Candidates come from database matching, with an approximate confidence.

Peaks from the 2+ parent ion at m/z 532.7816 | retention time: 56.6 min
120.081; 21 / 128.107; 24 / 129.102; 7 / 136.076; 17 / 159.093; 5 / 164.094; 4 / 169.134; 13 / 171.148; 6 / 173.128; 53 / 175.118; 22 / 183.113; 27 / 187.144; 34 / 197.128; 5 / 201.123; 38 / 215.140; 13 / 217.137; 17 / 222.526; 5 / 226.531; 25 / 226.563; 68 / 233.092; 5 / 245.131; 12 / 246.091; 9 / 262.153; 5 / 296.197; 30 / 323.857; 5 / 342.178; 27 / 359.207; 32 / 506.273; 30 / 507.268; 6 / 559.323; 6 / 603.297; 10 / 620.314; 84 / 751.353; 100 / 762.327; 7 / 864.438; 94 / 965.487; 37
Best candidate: VTLMNFPSR
Posterior probability: 99%
Modifications: none
Chemical formula: C47H77N13O13S
Precursor mass error: +0.2 ppm
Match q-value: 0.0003
Stretches of unproven order: none
Ion assignments: 120.081 (immonium F), 173.128 (a2), 175.118 (y1), 183.113 (b2-H2O), 187.144 (internal TL-CO), 197.128 (internal TL-H2O), 201.123 (b2), 215.140 (internal TL), 245.131 (y4-NH3++), 246.091 (internal MN), 262.153 (y2), 296.197 (b3-H2O), 342.178 (y3-NH3), 359.207 (y3), 506.273 (y4), 603.297 (y5-NH3), 620.314 (y5), 751.353 (y6), 864.438 (y7), 965.487 (y8)

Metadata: Sample organism: Fomitopsis pinicola. Proteolytic enzyme: trypsin. The instrument used was Orbitrap Exploris 480.